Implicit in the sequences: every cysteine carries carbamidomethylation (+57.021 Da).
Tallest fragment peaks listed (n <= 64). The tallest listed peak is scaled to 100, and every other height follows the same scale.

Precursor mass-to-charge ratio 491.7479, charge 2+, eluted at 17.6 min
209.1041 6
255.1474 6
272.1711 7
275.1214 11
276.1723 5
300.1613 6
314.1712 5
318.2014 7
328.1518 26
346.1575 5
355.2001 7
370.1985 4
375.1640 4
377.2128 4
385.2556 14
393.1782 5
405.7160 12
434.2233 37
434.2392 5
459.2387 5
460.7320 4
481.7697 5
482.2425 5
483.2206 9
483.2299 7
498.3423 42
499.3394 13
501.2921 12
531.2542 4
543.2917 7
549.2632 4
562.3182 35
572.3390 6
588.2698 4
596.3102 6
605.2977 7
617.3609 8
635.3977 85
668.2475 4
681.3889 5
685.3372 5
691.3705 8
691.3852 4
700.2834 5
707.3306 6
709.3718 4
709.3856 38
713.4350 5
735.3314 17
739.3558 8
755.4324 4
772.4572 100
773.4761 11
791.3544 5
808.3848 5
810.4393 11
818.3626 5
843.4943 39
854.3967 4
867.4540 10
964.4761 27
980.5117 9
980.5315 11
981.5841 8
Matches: {"N(deam)GTFKGETK": "very strong, 99%"}
Mods: deamidation on N1; Intensity explained: 27%; Cleavages seen: 6 of 8; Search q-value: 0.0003; Residues the ladder does not order: G6-E7, T8-K9
Fragment ions: y(6) at 709.3856 | y(4) at 434.2233 | y(5) at 562.3182 | b(7) at 735.3314 | y(7)^2 at 405.7160 | y(7) at 810.4393 | y(8) at 867.4540 | y(6)-H2O at 691.3705 | precursor-NH3^2 at 483.2299 | y(6)^2 at 355.2001 | a(7) at 707.3306 | y(4)-NH3^2 at 209.1041 | b(8)-H2O at 818.3626 | y(8)^2 at 434.2392 | b(6)-H2O at 588.2698 | b(5) at 549.2632 | b(5)-H2O at 531.2542

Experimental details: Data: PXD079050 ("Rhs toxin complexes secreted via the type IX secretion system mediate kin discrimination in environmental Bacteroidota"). Sample source (organism): Chryseobacterium nematophagum. The sample: material: culture supernatant (secreted proteins); genotype: wild type; time: overnight culture; extract: TCA precipitation. Digested with trypsin. Run on timsTOF HT.